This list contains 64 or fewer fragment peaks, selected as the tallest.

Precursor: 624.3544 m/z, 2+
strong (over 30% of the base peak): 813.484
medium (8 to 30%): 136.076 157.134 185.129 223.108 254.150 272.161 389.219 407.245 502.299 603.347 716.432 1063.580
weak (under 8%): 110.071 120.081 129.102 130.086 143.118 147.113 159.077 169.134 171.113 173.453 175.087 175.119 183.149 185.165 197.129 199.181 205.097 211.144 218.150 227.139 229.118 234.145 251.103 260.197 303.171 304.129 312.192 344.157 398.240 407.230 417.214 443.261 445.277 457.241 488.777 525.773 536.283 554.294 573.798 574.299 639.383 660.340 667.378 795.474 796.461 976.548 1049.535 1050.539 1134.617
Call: LASYPLTGGQIK
Estimated probability: 0.99
Modifications: none
Elemental formula: C57H94N14O17
Bonds covered: 10 of 11
Protein: AAA family ATPASE (SMUL_0194, A0AA86AJ31)
Species: Sulfurospirillum multivorans
Measured neutral mass: 1246.694 Da
Assignments:
m/z 129.102: y1-H2O
m/z 130.086: y1-NH3
m/z 136.076: imm(Y)
m/z 147.113: y1
m/z 157.134: a2
m/z 159.077: int AS
m/z 183.149: int PL-CO
m/z 185.129: b2
m/z 211.144: int PL
m/z 223.108: int SY-CO
m/z 251.103: int SY
m/z 254.150: b3-H2O
m/z 260.197: y2
m/z 272.161: b3
m/z 312.192: int PLT
m/z 344.157: int TGGQ
m/z 398.240: y8-H2O++
m/z 407.245: y8++
m/z 417.214: b4-H2O
m/z 445.277: y4
m/z 488.777: y9++
m/z 502.299: y5
m/z 554.294: int PLTGGQ
m/z 603.347: y6
m/z 716.432: y7
m/z 795.474: y8-H2O
m/z 796.461: y8-NH3
m/z 813.484: y8
m/z 976.548: y9
m/z 1063.580: y10
m/z 1134.617: y11

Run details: Species in the dataset: Sulfurospirillum multivorans and Sulfurospirillum cavolei NBRC 109482. Sample conditions: material: cells; extract: crude extract, short SDS gel cleanup. Enzyme used for proteolysis: trypsin. The fragmentation method was HCD, and the measurements were made on Orbitrap Fusion.